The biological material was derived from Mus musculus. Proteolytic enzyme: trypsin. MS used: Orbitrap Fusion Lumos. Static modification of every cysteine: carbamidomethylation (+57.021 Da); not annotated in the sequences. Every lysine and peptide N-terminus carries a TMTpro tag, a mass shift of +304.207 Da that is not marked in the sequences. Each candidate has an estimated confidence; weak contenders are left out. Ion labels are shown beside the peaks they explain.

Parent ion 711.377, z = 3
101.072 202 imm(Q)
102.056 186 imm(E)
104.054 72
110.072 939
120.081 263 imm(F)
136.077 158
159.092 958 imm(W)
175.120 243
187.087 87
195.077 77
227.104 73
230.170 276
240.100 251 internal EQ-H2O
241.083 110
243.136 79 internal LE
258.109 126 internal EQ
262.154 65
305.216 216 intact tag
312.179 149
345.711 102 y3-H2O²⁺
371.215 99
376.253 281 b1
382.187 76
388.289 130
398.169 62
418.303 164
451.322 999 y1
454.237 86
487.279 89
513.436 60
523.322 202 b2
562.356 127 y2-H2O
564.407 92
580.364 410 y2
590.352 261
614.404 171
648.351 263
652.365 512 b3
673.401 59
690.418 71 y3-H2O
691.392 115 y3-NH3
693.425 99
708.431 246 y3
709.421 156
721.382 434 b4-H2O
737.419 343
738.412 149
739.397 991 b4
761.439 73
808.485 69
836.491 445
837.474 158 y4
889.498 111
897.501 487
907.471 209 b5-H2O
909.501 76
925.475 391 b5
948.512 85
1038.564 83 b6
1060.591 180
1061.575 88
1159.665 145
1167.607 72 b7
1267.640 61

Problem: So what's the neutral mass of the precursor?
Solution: That works out to 2131.109 Da: (m/z − 1.00728) × 3.

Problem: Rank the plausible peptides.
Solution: AFESWLEQEQEK (confidence 0.99)

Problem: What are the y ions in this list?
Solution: y1, y2, y3 and y4.

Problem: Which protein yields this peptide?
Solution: Nesprin-1 (Syne1, Q6ZWR6), residues 3501 to 3512.

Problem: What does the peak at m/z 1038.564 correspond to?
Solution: The signal at m/z 1038.564 corresponds to b6, namely the first 6 residues (AFESWL), charge 1+.

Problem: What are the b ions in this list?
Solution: b1, b2, b3, b4, b5, b6 and b7.